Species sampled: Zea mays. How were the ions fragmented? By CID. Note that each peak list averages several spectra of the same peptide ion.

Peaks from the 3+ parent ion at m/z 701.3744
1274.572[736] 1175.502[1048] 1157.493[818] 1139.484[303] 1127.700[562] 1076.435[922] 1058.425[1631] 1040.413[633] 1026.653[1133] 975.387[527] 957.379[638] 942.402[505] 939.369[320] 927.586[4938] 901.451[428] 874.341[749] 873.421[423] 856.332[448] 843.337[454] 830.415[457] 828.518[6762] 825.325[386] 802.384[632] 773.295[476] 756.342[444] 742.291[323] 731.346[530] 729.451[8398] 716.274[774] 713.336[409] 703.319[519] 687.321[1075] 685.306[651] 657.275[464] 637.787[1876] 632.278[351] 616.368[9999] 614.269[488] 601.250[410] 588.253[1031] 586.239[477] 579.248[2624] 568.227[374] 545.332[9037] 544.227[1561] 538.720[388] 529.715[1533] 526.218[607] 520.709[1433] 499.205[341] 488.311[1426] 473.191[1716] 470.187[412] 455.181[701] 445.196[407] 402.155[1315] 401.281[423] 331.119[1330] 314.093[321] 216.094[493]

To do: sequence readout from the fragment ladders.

Charge 3+ and m/z 701.3744 put the neutral mass of the precursor at 2101.101 Da.

y series, read from the C-terminus, starting from water plus a proton (19.018):
y ion 401.281: +382.263 = unidentified residues
y ion 488.311: +87.030 = S
y ion 545.332: +57.021 = G
y ion 616.368: +71.036 = A
y ion 729.451: +113.083 = L/I
y ion 828.518: +99.067 = V
y ion 927.586: +99.068 = V
y ion 1026.653: +99.067 = V
y ion 1127.700: +101.047 = T
Last y -> MH+ (whole peptide): 974.41 = unidentified residues

Reading from the N-terminal end, the b series starts at a proton (1.007):
b2 216.094: +215.087 = a gap that fits N + T, or Q + S (order open)
b3 331.119: +115.025 = D
b4 402.155: +71.036 = A
b5 473.191: +71.036 = A
b6 544.227: +71.036 = A
b7 601.250: +57.023 = G
b8 716.274: +115.024 = D
b9 773.295: +57.021 = G
b10 874.341: +101.046 = T
b11 975.387: +101.046 = T
b12 1076.435: +101.048 = T
b13 1175.502: +99.067 = V
b14 1274.572: +99.070 = V

The steps fix {215.087}DAAAGDGTTTVVVLAGS{382.263}, where a mass stands for residues that they leave open. L is written for L/I.

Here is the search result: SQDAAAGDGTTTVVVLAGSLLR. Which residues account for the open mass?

SQ weighs 215.091, for the gap of 215.087.
LLR weighs 382.269, for the gap of 382.263.
Its calculated mass is 2101.102 Da, and the precursor gives 2101.101.

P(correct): 99%
Interpreted peaks:
- y6, 616.368
- y5, 545.332
- y7, 729.451
- y8, 828.518
- y9, 927.586
- b5, 473.191
- b12-18, 1058.425
- b6, 544.227
- y4, 488.311
- b3, 331.119
- b4, 402.155
- y10, 1026.653
- b13, 1175.502
- b12, 1076.435
- b13-18, 1157.493
- b8, 716.274
- b10, 874.341
- b14, 1274.572
- b5-18, 455.181
- b11-18, 957.379
- b6-18, 526.218
- y11, 1127.700
- b11, 975.387
- b2, 216.094
- b9, 773.295
- b10-18, 856.332
- y3, 401.281
- b7, 601.250
- a5, 445.196
- b3-17, 314.093